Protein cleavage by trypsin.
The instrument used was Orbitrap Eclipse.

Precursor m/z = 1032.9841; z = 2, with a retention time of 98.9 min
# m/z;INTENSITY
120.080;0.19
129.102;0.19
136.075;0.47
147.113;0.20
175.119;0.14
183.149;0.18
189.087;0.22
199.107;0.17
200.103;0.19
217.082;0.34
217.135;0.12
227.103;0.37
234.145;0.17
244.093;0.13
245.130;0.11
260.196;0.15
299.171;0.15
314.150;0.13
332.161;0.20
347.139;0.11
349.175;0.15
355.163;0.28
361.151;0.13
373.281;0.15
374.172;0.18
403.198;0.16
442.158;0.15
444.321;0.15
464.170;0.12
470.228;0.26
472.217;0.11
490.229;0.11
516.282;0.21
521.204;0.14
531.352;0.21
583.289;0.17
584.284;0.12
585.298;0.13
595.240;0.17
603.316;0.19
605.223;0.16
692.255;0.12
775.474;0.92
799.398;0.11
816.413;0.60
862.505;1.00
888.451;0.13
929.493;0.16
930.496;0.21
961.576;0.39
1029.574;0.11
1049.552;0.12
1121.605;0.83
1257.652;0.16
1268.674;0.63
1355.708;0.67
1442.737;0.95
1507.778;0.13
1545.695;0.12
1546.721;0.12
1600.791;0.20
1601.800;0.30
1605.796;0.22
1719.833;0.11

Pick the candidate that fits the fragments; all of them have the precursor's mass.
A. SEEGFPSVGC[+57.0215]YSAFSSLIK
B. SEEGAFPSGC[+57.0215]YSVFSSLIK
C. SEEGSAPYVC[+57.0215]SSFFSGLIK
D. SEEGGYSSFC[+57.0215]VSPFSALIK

Choice D, SEEGGYSSFC[+57.0215]VSPFSALIK.

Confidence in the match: very high, 99%
Marked peaks:
- y8, 862.51
- y13, 1442.74
- y7, 775.47
- y10, 1121.61
- y12, 1355.71
- y11, 1268.67
- Y immonium, 136.08
- y9, 961.58
- b2, 217.08
- y14, 1605.80
- a2, 189.09
- y5, 531.35
- internal PFSAL, 516.28
- y1, 147.11
- internal SPF, 332.16
- F immonium, 120.08
- y1-H2O, 129.10
- internal PFSA, 403.20
- b6-H2O, 605.22
- y2, 260.20
- y3, 373.28
- y4, 444.32
- b5-H2O, 442.16
- internal SPF-H2O, 314.15
- internal EGG, 244.09
- internal PF-CO, 217.14
- b7-H2O, 692.26
- internal C[+57.0215]VS, 347.14
- y16, 1719.83
- internal PF, 245.13